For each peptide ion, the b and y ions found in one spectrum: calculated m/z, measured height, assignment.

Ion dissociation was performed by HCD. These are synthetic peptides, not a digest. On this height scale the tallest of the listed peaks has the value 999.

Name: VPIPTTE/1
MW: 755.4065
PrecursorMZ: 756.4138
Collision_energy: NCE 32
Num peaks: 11
148.060 20 y1
197.128 200 b2
249.108 220 y2
310.213 60 b3
350.156 50 y3
407.265 30 b4
447.209 999 y4
508.313 20 b5
560.293 40 y5
609.361 10 b6
657.345 60 y6

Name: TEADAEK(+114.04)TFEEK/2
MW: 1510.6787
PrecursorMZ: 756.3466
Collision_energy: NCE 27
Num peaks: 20
147.113 160 y1
231.098 999 b2
276.155 160 y2
302.135 190 b3
405.198 150 y3
417.162 230 b4
488.199 90 b5
548.269 150 y8^2
552.266 200 y4
605.783 110 y9^2
617.241 80 b6
641.302 689 y10^2
653.314 539 y5
705.823 170 y11^2
859.379 180 b7
895.452 500 y6
1024.495 490 y7
1095.532 509 y8
1210.559 669 y9
1281.596 809 y10

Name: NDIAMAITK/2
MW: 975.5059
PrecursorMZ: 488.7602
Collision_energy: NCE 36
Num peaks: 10
147.113 310 y1
230.077 739 b2
248.160 599 y2
343.161 230 b3
361.245 180 y3
432.282 310 y4
563.322 340 y5
634.359 999 y6
747.443 270 y7
862.470 40 y8

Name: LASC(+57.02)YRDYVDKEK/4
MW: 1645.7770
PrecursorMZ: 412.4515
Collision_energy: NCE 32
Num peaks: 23
147.113 480 y1
185.128 280 b2
202.629 20 y3^2
260.142 30 y4^2
272.160 20 b3
276.155 679 y2
309.676 40 y5^2
391.208 40 y6^2
404.250 579 y3
459.215 120 y10^3
488.226 90 y11^3
515.227 20 b8^2
519.277 709 y4
526.772 150 y8^2
608.304 849 y9^2
618.346 290 y5
686.322 30 b11^2
688.319 869 y10^2
731.835 999 y11^2
781.409 70 y6
866.383 40 b7
896.436 60 y7
1215.600 20 y9